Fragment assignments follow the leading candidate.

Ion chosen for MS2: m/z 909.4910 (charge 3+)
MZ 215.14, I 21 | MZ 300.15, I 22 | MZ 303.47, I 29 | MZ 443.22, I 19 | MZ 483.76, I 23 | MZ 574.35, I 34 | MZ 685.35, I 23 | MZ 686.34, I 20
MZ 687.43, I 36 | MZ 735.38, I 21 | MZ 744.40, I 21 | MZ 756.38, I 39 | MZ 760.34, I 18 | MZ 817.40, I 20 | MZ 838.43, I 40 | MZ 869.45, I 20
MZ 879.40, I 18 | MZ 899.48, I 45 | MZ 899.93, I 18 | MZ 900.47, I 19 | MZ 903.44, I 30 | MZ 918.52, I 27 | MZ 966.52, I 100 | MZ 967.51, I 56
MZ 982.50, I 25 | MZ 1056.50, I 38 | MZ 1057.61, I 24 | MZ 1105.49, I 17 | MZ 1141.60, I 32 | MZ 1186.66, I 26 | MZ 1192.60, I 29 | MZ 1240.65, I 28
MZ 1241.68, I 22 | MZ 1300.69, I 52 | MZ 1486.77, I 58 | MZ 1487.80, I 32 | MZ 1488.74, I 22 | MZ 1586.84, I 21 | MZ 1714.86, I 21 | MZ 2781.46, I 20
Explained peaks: 574.35 is y5; 687.43 is y6 +L; 1057.61 is y9 +EQL; 1186.66 is y10 +E; 1300.69 is y11 +N; 1486.77 is y12 +W; 1714.86 is y14 +EV; 1192.60 is y20++; 215.14 is b2 +LT; 899.48 is b8; 1141.60 is b10 +IE; 1240.65 is b11 +V; 899.93 is b15++; 735.38 is y12-NH3++; 300.15 is int. LGE
Interpretation: LTKAEELNIEVWNEEQLLGELKK
Reliability: 99%
PTMs: none
Monoisotopic mass: 2725.4538 Da
Precursor error: -1.0 ppm
Matched intensity: 39%
Bonds covered: 12 of 22
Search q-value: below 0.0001
Protein match: DNA ligase (ligA, A0ABN3Z7M8)
Position in protein: 646-668
Order not fixed by the main ion series: L1-T2, A4-N8, Q16-L17, G19-K23

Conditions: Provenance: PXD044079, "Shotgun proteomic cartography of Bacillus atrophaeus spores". Species sampled: Bacillus atrophaeus ATCC 9372. Conditions of this sample: strain: ATCC 9372; material: spores; extract: SDS-PAGE single band, trypsin digest. Proteins were cut into peptides with trypsin. Measurements were performed with Q Exactive HF as the instrument.